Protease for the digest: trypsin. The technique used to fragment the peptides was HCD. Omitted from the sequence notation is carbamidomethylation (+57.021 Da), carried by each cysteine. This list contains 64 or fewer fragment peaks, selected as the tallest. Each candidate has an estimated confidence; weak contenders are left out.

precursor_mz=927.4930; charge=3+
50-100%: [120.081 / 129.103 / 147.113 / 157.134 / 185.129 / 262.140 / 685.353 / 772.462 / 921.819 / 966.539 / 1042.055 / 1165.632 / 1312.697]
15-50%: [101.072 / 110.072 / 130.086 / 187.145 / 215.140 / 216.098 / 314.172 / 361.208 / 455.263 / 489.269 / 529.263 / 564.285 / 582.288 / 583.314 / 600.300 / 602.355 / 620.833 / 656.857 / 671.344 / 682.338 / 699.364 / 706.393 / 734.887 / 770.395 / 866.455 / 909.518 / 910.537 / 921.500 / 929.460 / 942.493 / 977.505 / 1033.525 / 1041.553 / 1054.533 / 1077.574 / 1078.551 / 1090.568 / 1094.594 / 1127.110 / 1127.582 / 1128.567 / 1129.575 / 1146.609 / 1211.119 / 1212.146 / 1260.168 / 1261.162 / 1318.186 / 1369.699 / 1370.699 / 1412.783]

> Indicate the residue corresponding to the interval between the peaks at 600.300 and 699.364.
Gap of 99.064 observed, consistent with residue mass 99.068 for valine (V).

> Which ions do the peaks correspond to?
[(147.11, "y1"), (262.14, "y2"), (361.21, "y3"), (489.27, "y4"), (602.36, "y5"), (772.46, "y7"), (909.52, "y8"), (455.26, "y8++"), (966.54, "y9"), (1094.59, "y10"), (1165.63, "y11"), (583.31, "y11++"), (1312.70, "y12"), (656.86, "y12++"), (706.39, "y13++"), (977.51, "y18++"), (1041.55, "y19++"), (185.13, "b2"), (314.17, "b3"), (529.26, "b5"), (600.30, "b6"), (699.36, "b7"), (1127.58, "b11"), (564.29, "b11++"), (620.83, "b12++"), (1369.70, "b13"), (685.35, "b13++"), (734.89, "b14++"), (1033.53, "b20++"), (1146.61, "b22++"), (1260.17, "b24++"), (129.10, "y1-H2O"), (130.09, "y1-NH3"), (1077.57, "y10-NH3"), (582.29, "b6-H2O"), (682.34, "b7-NH3"), (157.13, "a2"), (921.50, "precursor-H2O+++"), (921.82, "precursor-NH3+++"), (216.10, "internal NT"), (101.07, "immonium Q"), (110.07, "immonium H"), (120.08, "immonium F"), (1042.06, "y19++ isotope"), (1370.70, "b13 isotope")]

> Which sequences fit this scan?
ALENTAVKADNIEVFAQGHGIIQVDK
ID confidence: very high
Competing matches: -

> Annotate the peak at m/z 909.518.
The identity of the m/z 909.518 peak is y8: the last 8 residues (HGIIQVDK), charge 1+.

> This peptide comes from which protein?
Tripeptidyl-peptidase 2 (TPP2, P29144), residues 481 to 506.

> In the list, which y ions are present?
y1, y2, y3, y4, y5, y7, y8, y9, y10, y11, y12, y13, y18 and y19.

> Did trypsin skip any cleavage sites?
Number missed: 1, directly after K8.